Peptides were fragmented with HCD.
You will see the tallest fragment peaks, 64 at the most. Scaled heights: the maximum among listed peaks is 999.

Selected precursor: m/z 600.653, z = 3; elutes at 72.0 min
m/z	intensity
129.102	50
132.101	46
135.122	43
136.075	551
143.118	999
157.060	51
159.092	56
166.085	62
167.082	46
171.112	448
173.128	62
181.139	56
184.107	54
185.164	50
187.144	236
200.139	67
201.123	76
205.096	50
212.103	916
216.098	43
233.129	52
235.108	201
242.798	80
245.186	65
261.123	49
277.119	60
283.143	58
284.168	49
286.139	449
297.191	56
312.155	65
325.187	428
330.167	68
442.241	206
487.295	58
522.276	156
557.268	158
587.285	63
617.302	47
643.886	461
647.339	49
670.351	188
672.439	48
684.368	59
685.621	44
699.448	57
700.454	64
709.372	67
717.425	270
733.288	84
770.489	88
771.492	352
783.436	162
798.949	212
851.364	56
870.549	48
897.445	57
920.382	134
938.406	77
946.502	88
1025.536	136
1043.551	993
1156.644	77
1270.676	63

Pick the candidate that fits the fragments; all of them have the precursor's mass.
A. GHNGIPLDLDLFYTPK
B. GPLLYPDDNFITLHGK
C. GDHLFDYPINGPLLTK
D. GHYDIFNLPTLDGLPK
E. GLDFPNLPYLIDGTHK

E, GLDFPNLPYLIDGTHK. Matches among the b and y ions: 0 for A, 0 for B, 1 for C, 0 for D and 13 for E.

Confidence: 99%
Peaks accounted for:
143.12: a2
1043.55: y9
212.10: int(PN)
136.08: immonium Y
286.14: b3
171.11: b2
325.19: int(PNL)
442.24: y4
670.35: y6
783.44: y7
557.27: y5
522.28: y9²⁺
1025.54: y9-H2O
946.50: y8
1156.64: y10
1270.68: y11
684.37: y12²⁺
184.11: y3-H2O²⁺
233.13: int(PY-CO)
129.10: y1-H2O
261.12: int(PY)
284.17: y2